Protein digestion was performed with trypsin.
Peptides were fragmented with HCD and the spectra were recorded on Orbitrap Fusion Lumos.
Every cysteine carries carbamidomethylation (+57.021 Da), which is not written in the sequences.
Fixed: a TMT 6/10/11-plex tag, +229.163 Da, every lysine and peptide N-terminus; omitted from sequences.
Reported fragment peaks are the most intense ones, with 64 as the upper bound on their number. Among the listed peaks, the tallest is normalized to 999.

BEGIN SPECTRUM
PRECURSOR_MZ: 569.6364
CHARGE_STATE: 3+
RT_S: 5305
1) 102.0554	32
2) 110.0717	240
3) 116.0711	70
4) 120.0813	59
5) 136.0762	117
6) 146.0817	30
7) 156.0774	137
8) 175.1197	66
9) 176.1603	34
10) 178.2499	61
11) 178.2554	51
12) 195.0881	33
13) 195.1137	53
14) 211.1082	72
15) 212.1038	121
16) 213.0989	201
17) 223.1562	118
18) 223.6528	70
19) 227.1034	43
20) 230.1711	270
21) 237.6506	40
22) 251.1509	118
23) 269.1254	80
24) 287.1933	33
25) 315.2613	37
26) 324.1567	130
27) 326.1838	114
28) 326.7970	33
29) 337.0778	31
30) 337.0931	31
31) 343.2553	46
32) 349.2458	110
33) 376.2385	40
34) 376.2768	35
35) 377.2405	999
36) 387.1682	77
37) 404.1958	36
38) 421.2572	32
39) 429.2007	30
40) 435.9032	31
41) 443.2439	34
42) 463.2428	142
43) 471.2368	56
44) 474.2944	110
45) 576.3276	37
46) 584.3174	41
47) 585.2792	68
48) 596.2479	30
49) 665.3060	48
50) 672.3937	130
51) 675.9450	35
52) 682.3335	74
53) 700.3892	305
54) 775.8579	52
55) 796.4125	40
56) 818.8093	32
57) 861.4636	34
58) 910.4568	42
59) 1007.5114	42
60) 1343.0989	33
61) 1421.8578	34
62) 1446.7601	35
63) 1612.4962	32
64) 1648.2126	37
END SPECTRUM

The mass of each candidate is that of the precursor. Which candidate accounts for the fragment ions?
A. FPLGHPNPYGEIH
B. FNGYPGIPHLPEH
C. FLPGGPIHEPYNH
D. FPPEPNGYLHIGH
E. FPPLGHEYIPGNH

Which one? D, FPPEPNGYLHIGH. Matched b and y ions stand at 3 for A, 2 for B, 2 for C, 11 for D and 3 for E.

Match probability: 0.99
Fragment matches: Imm-E (102.0554), Imm-H (110.0717), Imm-F (120.0813), Imm-Y (136.0762), y1 (156.0774), y2-18 (195.0881), int. PP (195.1137), int. PN (212.1038), y2 (213.0989), int. LH-28 (223.1562), int. PE (227.1034), whole tag (230.1711), int. LH (251.1509), int. PNG (269.1254), int. PPE (324.1567), y3 (326.1838), a1 (349.2458), b1 (377.2405), int. LHIG (421.2572), y4 (463.2428), int. GYLH (471.2368), b2 (474.2944), y5 (576.3276), a4 (672.3937), int. PNGYLH (682.3335), b4 (700.3892), y7 (796.4125), y8 (910.4568), y9 (1007.5114)